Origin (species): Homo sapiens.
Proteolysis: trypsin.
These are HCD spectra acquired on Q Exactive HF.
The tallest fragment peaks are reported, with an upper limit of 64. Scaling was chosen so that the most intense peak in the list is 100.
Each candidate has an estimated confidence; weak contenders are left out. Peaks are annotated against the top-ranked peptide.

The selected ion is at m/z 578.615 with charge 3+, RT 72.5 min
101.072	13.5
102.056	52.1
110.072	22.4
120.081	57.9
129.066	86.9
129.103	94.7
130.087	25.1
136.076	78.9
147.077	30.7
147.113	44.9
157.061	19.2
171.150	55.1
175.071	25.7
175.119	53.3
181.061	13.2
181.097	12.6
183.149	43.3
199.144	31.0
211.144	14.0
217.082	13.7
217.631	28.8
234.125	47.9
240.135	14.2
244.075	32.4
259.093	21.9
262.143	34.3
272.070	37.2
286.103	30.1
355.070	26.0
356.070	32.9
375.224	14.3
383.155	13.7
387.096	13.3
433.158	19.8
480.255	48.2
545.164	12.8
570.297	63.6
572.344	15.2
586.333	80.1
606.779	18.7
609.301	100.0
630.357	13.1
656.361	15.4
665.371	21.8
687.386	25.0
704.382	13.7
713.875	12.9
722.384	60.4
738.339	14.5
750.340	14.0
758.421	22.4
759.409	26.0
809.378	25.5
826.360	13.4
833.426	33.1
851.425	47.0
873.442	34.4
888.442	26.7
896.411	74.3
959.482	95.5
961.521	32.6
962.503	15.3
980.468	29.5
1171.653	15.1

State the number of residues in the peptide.
Residues: 15.

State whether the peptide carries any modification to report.
Yes, list carbamidomethylation on C2.

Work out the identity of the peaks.
102.056 is a1 | 129.103 is y1-H2O | 130.087 is y1-NH3 | 147.113 is y1 | 262.143 is y2 | 272.070 is b2-H2O | 375.224 is y3 | 387.096 is b3-H2O | 545.164 is b5-H2O | 586.333 is y10++ | 656.361 is y12-H2O++ | 665.371 is y12++ | 704.382 is y6 | 713.875 is y13-H2O++ | 833.426 is y7 | 961.521 is y8 | 1171.653 is y10

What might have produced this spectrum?
EC[+57.0215]DGTPIKEDTLIDK
How sure: high, 99%
Likely co-fragmented peptide: SSEEIESAFR (2+), giving 175.071 is b2 | 175.119 is y1 | 433.158 is b4 | 480.255 is y4 | 609.301 is y5 | 722.384 is y6 | 851.425 is y7 | 980.468 is y8